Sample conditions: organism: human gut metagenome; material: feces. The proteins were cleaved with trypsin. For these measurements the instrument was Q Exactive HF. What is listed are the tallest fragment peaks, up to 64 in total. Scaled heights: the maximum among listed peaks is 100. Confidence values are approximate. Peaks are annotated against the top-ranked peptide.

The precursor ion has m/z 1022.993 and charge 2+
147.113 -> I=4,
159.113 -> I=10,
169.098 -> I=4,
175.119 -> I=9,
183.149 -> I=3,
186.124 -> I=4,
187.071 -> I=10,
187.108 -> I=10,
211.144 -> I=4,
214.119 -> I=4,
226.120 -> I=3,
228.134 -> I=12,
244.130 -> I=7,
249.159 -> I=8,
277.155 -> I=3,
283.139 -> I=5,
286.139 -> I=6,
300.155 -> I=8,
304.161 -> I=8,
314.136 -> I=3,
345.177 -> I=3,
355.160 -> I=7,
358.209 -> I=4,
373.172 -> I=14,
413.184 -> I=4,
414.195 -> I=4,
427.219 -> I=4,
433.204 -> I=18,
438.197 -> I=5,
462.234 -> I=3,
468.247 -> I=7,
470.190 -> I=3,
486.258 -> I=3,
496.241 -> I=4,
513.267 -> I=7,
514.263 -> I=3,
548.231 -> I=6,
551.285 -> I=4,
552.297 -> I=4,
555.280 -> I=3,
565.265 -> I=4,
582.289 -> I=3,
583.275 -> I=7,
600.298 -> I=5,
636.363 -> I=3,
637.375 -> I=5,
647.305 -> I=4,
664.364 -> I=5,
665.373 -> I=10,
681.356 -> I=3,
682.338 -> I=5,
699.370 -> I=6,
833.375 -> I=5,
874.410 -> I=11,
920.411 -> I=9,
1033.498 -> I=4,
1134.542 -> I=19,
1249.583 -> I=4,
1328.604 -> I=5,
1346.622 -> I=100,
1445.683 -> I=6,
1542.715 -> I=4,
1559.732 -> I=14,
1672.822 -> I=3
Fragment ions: 175.119 is y1+, 304.161 is y2+, 433.204 is y3+, 548.231 is y4+, 647.305 is y5+, 833.375 is y6+, 920.411 is y7+, 1033.498 is y8+, 1134.542 is y9+, 1249.583 is y10+, 1346.622 is y11+, 1445.683 is y12+, 1559.732 is y13+, 1672.822 is y14+, 187.108 is b2+, 244.130 is b3+, 373.172 is b4+, 486.258 is b5+, 600.298 is b6+, 699.370 is b7+, 1328.604 is y11-H2O+, 1542.715 is y13-NH3+, 169.098 is b2-H2O+, 226.120 is b3-H2O+, 355.160 is b4-H2O+, 468.247 is b5-H2O+, 582.289 is b6-H2O+, 583.275 is b6-NH3+, 681.356 is b7-H2O+, 682.338 is b7-NH3+, 159.113 is a2+, 345.177 is a4+, 186.124 is int(NV-CO), 187.071 is int(GE), 214.119 is int(NV), 228.134 is int(IN), 286.139 is int(VGE), 300.155 is int(GEI), 314.136 is int(PDT), 414.195 is int(GEIN), 427.219 is int(PDTL)
Proposed peptide: SVGEINVPDTLSWVDEER
Assignment confidence: 65%
Other contenders: SVGELNVPDTLSWVDEER - 35%
These differ only by I and L, which have the same mass.